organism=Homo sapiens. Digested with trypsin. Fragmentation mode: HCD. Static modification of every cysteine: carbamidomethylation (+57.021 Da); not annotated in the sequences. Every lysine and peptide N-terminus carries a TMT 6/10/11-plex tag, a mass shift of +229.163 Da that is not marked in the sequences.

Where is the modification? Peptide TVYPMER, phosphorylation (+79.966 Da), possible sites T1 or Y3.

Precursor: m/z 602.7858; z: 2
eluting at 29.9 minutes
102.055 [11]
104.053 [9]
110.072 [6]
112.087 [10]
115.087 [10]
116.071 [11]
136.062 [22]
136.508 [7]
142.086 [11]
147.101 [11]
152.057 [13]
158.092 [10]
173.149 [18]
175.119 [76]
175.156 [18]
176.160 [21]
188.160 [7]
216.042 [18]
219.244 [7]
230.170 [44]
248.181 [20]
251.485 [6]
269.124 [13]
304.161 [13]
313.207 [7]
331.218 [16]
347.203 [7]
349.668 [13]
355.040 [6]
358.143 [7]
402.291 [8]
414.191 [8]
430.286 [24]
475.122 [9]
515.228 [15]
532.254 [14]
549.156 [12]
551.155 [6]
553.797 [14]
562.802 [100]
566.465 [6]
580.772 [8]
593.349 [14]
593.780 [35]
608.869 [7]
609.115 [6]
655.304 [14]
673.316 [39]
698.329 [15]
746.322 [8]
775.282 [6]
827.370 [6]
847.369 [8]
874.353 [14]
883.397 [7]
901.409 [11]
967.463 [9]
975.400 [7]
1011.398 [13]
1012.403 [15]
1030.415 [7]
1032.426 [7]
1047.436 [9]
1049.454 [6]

Fits Y3, not T1: b1 at 331.218, b2 at 430.286 and y6 at 874.353. Answer: Y3 (TVY[Phospho]PMER).

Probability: 0.99
Peak identities:
  175.119 y1
  304.161 y2
  532.254 y4
  775.282 y5
  874.353 y6
  331.218 b1
  430.286 b2
  673.316 b3
  901.409 b5
  158.092 y1-17
  515.228 y4-17
  655.304 b3-18
  883.397 b5-18
  402.291 a2
  553.797 parent-98(2+)
  593.780 parent-18(2+)
  358.143 PME internal
  102.055 Imm-E
  104.053 Imm-M
  112.087 Imm-R-17
  216.042 Imm-Y(ph)
  230.170 tag ion